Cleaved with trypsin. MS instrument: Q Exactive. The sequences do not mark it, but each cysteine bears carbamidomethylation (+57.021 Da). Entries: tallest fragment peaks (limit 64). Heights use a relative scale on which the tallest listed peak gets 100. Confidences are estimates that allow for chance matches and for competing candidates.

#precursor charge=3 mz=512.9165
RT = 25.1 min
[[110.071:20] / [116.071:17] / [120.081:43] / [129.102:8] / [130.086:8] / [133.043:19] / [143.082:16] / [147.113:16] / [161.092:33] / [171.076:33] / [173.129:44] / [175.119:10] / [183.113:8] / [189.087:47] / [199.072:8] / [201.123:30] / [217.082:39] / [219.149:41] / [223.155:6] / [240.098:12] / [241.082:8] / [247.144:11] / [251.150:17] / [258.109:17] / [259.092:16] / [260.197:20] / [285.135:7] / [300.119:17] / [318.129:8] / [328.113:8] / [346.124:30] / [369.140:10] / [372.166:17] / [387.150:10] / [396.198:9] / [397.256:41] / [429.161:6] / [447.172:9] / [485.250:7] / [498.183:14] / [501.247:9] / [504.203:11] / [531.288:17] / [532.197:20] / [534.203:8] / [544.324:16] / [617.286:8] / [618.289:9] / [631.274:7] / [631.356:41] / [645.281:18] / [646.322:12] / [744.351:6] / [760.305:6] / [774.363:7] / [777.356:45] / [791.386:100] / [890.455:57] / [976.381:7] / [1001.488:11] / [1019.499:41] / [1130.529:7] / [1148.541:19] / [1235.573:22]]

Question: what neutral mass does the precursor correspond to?
Result 1535.728 Da; calc: (m/z − 1.00728) × 3.

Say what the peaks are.
147.11 (y1), 260.20 (y2), 397.26 (y3), 544.32 (y4), 631.36 (y5), 791.39 (y6), 396.20 (y6++), 890.46 (y7), 1019.50 (y8), 1148.54 (y9), 1235.57 (y10), 618.29 (y10++), 201.12 (b2), 129.10 (y1-H2O), 130.09 (y1-NH3), 774.36 (y6-NH3), 1001.49 (y8-H2O), 501.25 (y8-H2O++), 1130.53 (y9-H2O), 183.11 (b2-H2O), 173.13 (a2), 161.09 (int ST-CO), 171.08 (int ST-H2O), 189.09 (int ST), 199.07 (int SE-H2O), 217.08 (int SE), 223.16 (int HL-CO), 241.08 (int EE-H2O), 251.15 (int HL), 259.09 (int EE), 285.14 (int FH), 300.12 (int TSE-H2O), 318.13 (int TSE), 328.11 (int SEE-H2O), 346.12 (int SEE), 372.17 (int SFH), 447.17 (int TSEE), 485.25 (int SFHL), 532.20 (int CSFH), 110.07 (H immonium), 120.08 (F immonium), 133.04 (C(cam) immonium)

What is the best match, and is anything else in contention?
ISTSEEVCSFHLK
Chance of being right: 99%
Next best: none found

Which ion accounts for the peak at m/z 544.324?
That's y4 at m/z 544.324, in other words the last 4 residues (FHLK), charge 1+.

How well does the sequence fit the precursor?
theoretical_mz=512.9169; error=-0.9 ppm.

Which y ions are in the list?
y1, y2, y3, y4, y5, y6, y7, y8, y9 and y10.

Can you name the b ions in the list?
b2.